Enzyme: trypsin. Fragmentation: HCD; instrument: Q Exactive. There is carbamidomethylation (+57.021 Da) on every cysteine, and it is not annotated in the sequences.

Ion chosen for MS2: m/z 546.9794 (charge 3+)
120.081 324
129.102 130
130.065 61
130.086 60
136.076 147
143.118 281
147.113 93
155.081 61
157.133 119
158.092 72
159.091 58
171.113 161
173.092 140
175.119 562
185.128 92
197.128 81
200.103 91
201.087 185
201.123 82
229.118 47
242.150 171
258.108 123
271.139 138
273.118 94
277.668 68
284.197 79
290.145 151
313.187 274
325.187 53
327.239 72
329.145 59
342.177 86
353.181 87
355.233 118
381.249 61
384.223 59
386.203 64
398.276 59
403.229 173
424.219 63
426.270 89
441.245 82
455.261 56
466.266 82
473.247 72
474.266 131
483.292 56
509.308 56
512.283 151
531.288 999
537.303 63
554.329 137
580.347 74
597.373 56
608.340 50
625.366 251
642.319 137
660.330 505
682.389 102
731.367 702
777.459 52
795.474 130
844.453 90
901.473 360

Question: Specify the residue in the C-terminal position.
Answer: Arginine, symbol R.

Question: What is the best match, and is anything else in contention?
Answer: IGIAAQALGIAEGALDR - 0.85 / IGIAAQALGLAEGALDR - 0.10

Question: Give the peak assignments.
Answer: y1 +R 175.119, y2 +D 290.145, y3 +L 403.229, y4 +A 474.266, y5 +G 531.288, y6 +E 660.330, y7 +A 731.367, y8 +I 844.453, y9 +G 901.473, b2 +IG 171.113, b3 +I 284.197, b4 +A 355.233, b5 +A 426.270, b6 +Q 554.329, b7 +A 625.366, b9 +LG 795.474, y1-NH3 158.092, y2-NH3 273.118, y3-NH3 386.203, y6-H2O 642.319, b6-NH3 537.303, b7-NH3 608.340, b9-H2O 777.459, a2 143.118, a4 327.239, a5 398.276, a7 597.373, int(IA-CO) 157.133, int(AE-CO) 173.092, int(IA) 185.128, int(AQ) 200.103, int(AE) 201.087, int(LD-CO) 201.123, int(LD) 229.118, int(GIA) 242.150, int(AEG) 258.108, int(AAQ) 271.139, int(QAL) 313.187, int(AEGA) 329.145, int(AAQA) 342.177, int(IAAQ) 384.223

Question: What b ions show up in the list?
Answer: b2, b3, b4, b5, b6, b7 and b9.

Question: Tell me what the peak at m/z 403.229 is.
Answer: The ion observed at m/z 403.229 is y3. It represents the last 3 residues (LDR), charge 1+.

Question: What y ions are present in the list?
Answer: y1, y2, y3, y4, y5, y6, y7, y8 and y9.

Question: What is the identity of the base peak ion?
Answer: m/z 531.288 is labelled y5, which refers to the last 5 residues (GALDR), charge 1+.